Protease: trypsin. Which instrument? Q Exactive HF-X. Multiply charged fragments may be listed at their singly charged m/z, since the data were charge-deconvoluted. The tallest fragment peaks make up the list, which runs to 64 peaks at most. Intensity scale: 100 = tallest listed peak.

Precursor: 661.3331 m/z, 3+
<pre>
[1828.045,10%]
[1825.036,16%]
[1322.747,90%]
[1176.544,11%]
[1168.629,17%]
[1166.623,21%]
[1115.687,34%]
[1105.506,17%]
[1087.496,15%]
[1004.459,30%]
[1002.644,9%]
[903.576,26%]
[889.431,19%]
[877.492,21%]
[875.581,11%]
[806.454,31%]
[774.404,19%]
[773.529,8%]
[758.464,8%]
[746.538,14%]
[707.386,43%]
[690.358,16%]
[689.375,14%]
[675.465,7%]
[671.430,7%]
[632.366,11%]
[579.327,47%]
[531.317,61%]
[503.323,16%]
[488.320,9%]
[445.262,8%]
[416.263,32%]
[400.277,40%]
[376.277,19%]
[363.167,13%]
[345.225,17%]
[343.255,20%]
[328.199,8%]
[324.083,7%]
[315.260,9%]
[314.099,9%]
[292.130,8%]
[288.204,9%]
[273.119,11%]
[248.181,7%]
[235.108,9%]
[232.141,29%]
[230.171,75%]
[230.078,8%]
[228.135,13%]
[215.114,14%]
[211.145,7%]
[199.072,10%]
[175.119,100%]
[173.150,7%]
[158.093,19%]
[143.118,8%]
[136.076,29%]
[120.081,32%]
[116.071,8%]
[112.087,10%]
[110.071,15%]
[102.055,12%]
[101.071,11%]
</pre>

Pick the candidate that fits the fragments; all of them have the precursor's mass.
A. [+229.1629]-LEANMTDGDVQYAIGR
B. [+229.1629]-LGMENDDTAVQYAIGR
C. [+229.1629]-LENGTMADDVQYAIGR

It is B, [+229.1629]-LGMENDDTAVQYAIGR. b and y ions matched in the spectrum: 9 for A, 16 for B and 9 for C.

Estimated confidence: 0.99
Explained peaks: 175.12 = y1, 230.17 = tag ion, 531.32 = b3, 579.33 = y5, 707.39 = y6, 400.28 = b2, 416.26 = y4, 806.45 = y7, 1004.46 = b7, 136.08 = immonium Y, 232.14 = y2, 877.49 = y8, 343.26 = b1, 158.09 = y1-NH3, 889.43 = b6, 774.40 = b5, 1105.51 = b8, 345.23 = y3, 690.36 = y6-NH3, 503.32 = a3, 1087.50 = b8-H2O, 215.11 = y2-NH3, 228.14 = VQ internal, 363.17 = QYA internal, 102.06 = immonium E, 1176.54 = b9, 101.07 = immonium Q, 112.09 = immonium R-NH3, 315.26 = a1, 235.11 = YA internal, 292.13 = QY internal, 230.08 = ND internal, 328.20 = y3-NH3